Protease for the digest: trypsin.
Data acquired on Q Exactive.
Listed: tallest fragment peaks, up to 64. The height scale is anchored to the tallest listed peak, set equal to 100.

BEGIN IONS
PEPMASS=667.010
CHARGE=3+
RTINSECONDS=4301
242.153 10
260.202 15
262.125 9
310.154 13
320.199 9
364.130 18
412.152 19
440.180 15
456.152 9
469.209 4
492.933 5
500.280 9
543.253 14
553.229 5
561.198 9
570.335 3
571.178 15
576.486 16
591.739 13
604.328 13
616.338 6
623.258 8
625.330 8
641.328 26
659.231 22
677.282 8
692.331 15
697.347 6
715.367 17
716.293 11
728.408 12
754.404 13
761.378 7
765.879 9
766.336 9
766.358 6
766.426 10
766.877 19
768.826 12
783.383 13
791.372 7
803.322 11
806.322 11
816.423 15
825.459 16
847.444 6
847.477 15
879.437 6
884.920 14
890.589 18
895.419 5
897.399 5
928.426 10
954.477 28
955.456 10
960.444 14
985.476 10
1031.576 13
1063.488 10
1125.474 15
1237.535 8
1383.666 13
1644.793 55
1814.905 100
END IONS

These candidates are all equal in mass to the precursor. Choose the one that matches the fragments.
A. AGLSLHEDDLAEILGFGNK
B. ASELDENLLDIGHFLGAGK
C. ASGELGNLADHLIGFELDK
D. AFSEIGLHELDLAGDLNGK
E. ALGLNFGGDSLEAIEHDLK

Best fit: E
The matched b and y ions number 2 for A, 1 for B, 1 for C, 2 for D and 13 for E.

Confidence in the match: confident
Matched peaks:
260.20	y2
641.33	y5
754.40	y6
825.46	y7
954.48	y8
1383.67	y13
692.33	y13^2
765.88	y14^2
1644.79	y15
879.44	y16^2
1814.91	y17
242.15	b3
616.34	b6